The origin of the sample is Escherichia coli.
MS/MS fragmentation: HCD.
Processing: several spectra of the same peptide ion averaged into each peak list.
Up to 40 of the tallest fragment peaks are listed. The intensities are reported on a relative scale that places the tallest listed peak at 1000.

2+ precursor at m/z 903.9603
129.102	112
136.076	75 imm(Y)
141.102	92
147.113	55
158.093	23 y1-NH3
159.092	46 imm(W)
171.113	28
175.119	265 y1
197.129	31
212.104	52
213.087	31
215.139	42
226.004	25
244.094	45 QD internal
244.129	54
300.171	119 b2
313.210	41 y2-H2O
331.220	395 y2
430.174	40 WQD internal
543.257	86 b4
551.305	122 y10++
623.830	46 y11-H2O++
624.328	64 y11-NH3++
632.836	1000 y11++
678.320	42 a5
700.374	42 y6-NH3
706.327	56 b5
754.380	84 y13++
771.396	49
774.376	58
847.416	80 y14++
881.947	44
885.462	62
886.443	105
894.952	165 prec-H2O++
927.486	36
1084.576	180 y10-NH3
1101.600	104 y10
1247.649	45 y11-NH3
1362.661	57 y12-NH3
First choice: LWQDYPTSVLASDRR (very likely, 90%)
PTMs: none
Formula: C80H123N23O25
Calculated monoisotopic mass: 1805.9060 Da
Backbone bonds with an ion: 6 of 14
Species: Escherichia coli
Residues the ladder does not order: Q3-D4, P6-D13